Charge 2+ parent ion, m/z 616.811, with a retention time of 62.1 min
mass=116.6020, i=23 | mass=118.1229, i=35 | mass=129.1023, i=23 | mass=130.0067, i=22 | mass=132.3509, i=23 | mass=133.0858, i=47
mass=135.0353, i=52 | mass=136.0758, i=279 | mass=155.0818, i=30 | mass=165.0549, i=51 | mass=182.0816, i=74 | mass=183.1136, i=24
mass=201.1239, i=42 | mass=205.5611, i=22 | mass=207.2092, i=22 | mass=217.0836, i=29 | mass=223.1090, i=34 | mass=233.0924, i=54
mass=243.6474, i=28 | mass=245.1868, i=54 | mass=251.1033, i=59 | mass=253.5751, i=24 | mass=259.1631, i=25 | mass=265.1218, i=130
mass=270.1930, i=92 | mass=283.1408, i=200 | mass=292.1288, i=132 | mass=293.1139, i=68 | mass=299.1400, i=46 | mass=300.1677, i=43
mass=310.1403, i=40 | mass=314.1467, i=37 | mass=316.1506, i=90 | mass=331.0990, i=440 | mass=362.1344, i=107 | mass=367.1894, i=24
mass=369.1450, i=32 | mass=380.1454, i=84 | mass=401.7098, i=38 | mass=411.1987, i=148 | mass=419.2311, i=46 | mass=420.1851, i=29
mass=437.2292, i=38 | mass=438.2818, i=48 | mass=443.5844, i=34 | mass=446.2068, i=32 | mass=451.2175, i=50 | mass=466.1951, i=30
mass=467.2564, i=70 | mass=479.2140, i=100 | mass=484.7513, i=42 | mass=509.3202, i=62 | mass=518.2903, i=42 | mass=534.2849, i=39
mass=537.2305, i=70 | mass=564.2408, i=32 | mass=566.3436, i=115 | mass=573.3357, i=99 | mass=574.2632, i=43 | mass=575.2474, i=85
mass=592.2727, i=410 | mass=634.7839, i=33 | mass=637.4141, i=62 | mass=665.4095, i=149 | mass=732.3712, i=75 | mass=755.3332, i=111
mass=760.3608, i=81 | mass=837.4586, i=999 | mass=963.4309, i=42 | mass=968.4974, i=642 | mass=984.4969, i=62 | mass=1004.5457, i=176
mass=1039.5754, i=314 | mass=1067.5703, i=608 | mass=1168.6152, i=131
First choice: RLPAAGVGDMVM(ox)
Confidence: 99%
Alternatives: none
Molecular formula: C51H89N15O16S2
Monoisotopic mass: 1231.6053 Da
Explained intensity: 44%
Cleavages seen: 8 of 11
From protein: Large ribosomal subunit protein uL14 (RPL23, P62829)
Order taken from the database: R1-L2, P3-A4, G8-D9
Peak identities: y(2)-CH4SO (201.1239); y(2) (265.1218); b(2) (270.1930); b(9)++ (419.2311); b(4) (438.2818); b(10)++ (484.7513); b(5) (509.3202); b(11)++ (534.2849); b(6) (566.3436); a(7) (637.4141); b(7) (665.4095); b(9) (837.4586); y(10) (963.4309); b(10) (968.4974); a(11) (1039.5754); b(11) (1067.5703)
Apparently also in the isolation window: YSEVYPGQQY [z=2] - y(1) (182.0816); b(2) (251.1033); y(2) (310.1403); b(3) (380.1454); b(4) (479.2140); y(5) (592.2727); y(6) (755.3332)

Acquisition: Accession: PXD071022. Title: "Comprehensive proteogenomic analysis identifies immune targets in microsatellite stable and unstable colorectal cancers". The material is from Homo sapiens. Measurement was carried out with no protease digestion. Instrument used: Orbitrap Ascend.